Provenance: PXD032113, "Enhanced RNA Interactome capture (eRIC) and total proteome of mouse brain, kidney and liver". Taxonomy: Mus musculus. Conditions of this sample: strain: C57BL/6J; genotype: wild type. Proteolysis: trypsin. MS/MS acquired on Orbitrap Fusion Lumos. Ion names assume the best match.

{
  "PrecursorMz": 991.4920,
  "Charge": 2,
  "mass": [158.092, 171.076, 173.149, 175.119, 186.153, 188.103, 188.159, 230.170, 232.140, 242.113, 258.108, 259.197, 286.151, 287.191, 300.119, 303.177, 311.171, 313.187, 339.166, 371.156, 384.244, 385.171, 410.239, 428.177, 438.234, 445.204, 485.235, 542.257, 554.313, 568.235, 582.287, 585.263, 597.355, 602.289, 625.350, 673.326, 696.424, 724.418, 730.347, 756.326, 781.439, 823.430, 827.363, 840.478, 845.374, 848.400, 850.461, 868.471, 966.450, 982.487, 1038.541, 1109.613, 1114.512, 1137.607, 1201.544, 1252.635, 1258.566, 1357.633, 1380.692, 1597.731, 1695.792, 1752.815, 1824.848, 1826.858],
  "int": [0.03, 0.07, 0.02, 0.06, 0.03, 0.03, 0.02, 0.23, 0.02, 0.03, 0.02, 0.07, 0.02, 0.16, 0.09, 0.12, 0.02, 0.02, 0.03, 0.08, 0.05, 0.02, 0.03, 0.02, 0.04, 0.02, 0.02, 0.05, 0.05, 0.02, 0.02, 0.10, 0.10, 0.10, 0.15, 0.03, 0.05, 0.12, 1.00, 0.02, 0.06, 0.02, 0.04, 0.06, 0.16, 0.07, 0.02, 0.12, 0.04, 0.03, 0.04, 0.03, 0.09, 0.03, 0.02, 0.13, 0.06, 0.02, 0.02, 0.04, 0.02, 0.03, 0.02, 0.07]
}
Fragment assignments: -
Potential peptides: no confident match
Measured neutral mass: 1980.969 Da